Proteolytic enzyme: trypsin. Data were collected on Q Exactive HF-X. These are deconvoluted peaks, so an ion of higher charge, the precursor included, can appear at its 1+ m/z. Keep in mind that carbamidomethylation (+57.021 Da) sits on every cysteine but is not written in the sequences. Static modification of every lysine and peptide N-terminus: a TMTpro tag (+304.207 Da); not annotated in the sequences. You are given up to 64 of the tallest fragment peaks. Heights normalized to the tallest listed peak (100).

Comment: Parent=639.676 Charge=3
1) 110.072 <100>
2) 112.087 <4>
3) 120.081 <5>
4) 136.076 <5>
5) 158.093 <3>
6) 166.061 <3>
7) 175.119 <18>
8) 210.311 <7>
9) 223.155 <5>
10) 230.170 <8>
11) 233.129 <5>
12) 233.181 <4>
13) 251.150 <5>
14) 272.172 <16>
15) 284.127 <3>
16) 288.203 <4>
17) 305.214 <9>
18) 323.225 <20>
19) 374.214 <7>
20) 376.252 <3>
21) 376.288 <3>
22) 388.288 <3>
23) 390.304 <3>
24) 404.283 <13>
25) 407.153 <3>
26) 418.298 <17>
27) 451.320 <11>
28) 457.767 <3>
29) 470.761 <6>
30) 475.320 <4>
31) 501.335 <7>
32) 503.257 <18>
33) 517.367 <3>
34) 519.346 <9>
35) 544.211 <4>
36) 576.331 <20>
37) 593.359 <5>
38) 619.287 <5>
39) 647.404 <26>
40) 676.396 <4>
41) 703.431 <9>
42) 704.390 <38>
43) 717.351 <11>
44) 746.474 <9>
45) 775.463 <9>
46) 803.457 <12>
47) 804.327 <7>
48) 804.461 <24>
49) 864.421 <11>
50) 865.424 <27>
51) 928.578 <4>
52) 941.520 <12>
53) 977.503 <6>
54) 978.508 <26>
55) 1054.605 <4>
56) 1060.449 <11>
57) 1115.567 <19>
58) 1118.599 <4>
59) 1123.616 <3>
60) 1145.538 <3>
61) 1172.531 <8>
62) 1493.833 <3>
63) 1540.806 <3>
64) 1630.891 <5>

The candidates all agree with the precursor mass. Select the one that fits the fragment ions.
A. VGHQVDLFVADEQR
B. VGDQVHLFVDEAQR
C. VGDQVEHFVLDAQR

Option B.

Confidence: 0.99
Peak annotations:
y1 175.119
y3 374.214
y4 503.257
y6 717.351
y7 864.421
y8 977.503
b1 404.283
b3 576.331
b4 704.390
b5 803.457
b6(2+) 470.761
y1-NH3 158.093
a1 376.288
a4 676.396
a5 775.463
internal-HL-CO 223.155
internal-HL 251.150
H immonium 110.072
R-NH3 immonium 112.087
F immonium 120.081
intact tag 305.214